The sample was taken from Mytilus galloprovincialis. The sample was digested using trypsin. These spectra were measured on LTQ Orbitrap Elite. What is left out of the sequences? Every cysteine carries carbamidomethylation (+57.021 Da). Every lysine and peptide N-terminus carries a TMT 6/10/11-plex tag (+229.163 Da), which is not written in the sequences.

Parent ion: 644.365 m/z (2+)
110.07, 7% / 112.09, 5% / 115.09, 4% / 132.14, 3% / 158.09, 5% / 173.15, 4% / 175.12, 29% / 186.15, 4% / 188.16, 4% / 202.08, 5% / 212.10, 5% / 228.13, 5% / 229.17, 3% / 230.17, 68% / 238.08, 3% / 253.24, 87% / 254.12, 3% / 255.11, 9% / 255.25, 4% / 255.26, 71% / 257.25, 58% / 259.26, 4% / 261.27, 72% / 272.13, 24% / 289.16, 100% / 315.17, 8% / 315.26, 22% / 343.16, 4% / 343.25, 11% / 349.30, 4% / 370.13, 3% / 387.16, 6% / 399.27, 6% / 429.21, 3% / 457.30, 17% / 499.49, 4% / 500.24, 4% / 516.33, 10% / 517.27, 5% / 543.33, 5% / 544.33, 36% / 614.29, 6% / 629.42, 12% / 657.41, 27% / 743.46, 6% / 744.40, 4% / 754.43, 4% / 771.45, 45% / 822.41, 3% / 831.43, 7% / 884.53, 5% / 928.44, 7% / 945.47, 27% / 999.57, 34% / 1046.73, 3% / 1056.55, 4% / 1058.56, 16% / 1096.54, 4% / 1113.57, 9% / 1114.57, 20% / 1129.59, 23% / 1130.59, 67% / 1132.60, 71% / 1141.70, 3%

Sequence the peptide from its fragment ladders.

Precursor neutral mass is 1286.715 Da (m/z 644.365, charge state 2+).

With water plus a proton (19.018) as the starting point, the y ladder from the C-terminus reads:
y1 175.12: +156.10 = R
y2 289.16: +114.04 = N
y4 517.27: +228.11 = a gap that may be D + L/I, or E + V, or M + P (this step gives no order)
y6 744.40: +227.13 = a gap that may be A + R, or L/I + N, or Q + V (this step gives no order)
y7 831.43: +87.03 = S
y8 945.47: +114.04 = N
Difference between MH+ and the last y ion: 342.25 = L/I with the terminal +229.16

b series from the N-terminal end, starting value H+ (1.007):
b1 343.25: +342.24 = L/I with the terminal +229.16
b2 457.30: +114.05 = N
b3 544.33: +87.03 = S
b4 657.41: +113.08 = L/I
b5 771.45: +114.04 = N
b6 884.53: +113.08 = L/I
b7 999.57: +115.04 = D
From the last b ion to the whole peptide (MH+, less water): 270.14 = a gap that may be N + R (this step gives no order)

For the matched peptide, INSLNLDNR, the calculated mass is 1286.715 Da. Caveat: nothing in these steps tells L from I.

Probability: 99%
Assigned peaks: 112.09 = immonium R-17, 158.09 = y1-17, 175.12 = y1, 230.17 = whole tag, 272.13 = y2-17, 289.16 = y2, 315.17 = NSL internal, 315.26 = a1, 343.16 = NLD internal, 343.25 = b1, 387.16 = y3-17, 429.21 = NSLN internal, 457.30 = b2, 500.24 = y4-17, 516.33 = a3, 517.27 = y4, 544.33 = b3, 614.29 = y5-17, 629.42 = a4, 657.41 = b4, 743.46 = a5, 744.40 = y6, 754.43 = b5-17, 771.45 = b5, 831.43 = y7, 884.53 = b6, 928.44 = y8-17, 945.47 = y8, 999.57 = b7